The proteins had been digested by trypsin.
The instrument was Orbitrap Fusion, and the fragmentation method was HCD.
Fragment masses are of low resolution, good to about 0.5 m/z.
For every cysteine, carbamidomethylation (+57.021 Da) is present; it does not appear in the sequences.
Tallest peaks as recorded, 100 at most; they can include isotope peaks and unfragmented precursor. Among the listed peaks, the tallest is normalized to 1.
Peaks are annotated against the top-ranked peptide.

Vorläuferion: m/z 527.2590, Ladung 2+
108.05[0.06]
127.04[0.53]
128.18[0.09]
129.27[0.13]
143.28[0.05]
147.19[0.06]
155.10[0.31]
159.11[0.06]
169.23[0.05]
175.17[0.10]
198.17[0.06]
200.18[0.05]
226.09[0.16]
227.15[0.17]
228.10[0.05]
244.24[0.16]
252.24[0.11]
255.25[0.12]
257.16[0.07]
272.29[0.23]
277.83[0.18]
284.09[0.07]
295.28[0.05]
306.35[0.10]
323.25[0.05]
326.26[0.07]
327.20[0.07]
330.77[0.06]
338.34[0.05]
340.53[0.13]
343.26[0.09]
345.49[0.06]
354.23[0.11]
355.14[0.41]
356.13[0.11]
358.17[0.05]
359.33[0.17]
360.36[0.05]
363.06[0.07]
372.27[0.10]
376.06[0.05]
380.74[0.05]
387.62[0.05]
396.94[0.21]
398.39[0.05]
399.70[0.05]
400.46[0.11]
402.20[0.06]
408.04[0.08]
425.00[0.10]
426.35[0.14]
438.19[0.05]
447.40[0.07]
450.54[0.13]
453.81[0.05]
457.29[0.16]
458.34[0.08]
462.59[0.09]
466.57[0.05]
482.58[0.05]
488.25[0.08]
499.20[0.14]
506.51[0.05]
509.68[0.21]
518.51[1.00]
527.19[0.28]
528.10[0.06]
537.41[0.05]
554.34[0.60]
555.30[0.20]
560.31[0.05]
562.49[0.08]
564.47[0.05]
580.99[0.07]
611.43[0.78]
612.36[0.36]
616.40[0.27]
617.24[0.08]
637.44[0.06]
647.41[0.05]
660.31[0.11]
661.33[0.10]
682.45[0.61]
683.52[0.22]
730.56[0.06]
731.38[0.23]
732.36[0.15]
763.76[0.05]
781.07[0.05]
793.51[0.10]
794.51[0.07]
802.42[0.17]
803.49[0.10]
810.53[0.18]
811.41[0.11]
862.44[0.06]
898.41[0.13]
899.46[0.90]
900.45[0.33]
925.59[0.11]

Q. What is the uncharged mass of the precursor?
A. The m/z less the proton mass (1.00728), all multiplied by 2, is 1052.503 Da.

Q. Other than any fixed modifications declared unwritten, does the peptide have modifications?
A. The answer is no.

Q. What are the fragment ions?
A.
m/z 175.17: y1
m/z 272.29: y2
m/z 343.26: y3
m/z 400.46: y4
m/z 457.29: y5
m/z 554.34: y6
m/z 277.83: y6^2+
m/z 611.43: y7
m/z 306.35: y7^2+
m/z 682.45: y8
m/z 810.53: y9
m/z 925.59: y10
m/z 244.24: b2
m/z 372.27: b3
m/z 255.25: y2-NH3
m/z 326.26: y3-NH3
m/z 537.41: y6-NH3
m/z 793.51: y9-NH3
m/z 226.09: b2-H2O
m/z 227.15: b2-NH3
m/z 354.23: b3-H2O
m/z 355.14: b3-NH3
m/z 862.44: b10-NH3
m/z 518.51: prec-H2O^2+
m/z 356.13: b3-NH3 isotope
m/z 555.30: y6 isotope
m/z 612.36: y7 isotope
m/z 683.52: y8 isotope
m/z 794.51: y9-NH3 isotope
m/z 811.41: y9 isotope

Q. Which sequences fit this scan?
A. QDQAGPGGAPR
Match probability: 0.99

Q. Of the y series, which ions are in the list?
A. y1, y2, y3, y4, y5, y6, y7, y8, y9 and y10.